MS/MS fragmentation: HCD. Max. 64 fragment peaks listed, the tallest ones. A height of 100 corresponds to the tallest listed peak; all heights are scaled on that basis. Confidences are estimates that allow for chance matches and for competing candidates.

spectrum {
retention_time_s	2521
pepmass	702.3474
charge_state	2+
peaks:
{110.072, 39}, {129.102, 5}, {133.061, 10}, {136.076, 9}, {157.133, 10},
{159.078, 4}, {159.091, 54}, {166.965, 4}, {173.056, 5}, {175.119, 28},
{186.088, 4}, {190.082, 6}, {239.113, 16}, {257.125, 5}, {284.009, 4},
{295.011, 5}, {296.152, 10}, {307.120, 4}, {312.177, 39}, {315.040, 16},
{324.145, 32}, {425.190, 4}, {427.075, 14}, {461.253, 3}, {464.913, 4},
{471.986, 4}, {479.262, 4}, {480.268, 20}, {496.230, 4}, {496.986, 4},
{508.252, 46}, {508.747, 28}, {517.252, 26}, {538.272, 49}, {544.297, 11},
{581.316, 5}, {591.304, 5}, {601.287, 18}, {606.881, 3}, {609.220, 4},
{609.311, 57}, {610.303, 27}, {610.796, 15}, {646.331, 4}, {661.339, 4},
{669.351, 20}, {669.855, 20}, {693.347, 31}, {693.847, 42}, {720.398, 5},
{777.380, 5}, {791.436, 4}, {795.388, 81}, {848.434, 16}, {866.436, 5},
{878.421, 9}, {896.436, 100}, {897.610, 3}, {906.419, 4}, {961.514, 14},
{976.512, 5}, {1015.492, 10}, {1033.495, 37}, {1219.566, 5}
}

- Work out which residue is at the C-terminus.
  Arginine, written R.

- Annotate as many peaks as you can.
  175.119: y1 +R, 312.177: y2 +H, 538.272: y4 +PE, 896.436: y7 +TWA, 1033.495: y8 +H, 517.252: y8(2+), 1219.566: y9 +W, 609.311: b5, 795.388: b6 +W, 866.436: b7 +A, 878.421: y7-H2O, 1015.492: y8-H2O, 508.252: y8-H2O(2+), 508.747: y8-NH3(2+), 601.287: y9-H2O(2+), 591.304: b5-H2O, 296.152: b5-H2O(2+), 777.380: b6-H2O, 848.434: b7-H2O, 157.133: a2, 581.316: a5, 693.347: parent-H2O(2+), 693.847: parent-NH3(2+), 239.113: internal-HT, 324.145: internal-WH, 425.190: internal-WHT, 496.230: internal-HTWA, 110.072: H immonium, 159.091: W immonium

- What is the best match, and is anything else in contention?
  ALWHTWAPEHR
Confidence: good

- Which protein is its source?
  Prolyl 3-hydroxylase 3 (P3H3, Q8IVL6), residues 670 to 680.

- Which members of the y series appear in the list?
  y1, y2, y4, y7, y8 and y9.

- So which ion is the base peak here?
  Identity of m/z 896.436: y7 - the last 7 residues (TWAPEHR), charge 1+.

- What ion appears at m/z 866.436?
  The signal at m/z 866.436 is annotated b7: the first 7 residues (ALWHTWA), charge 1+.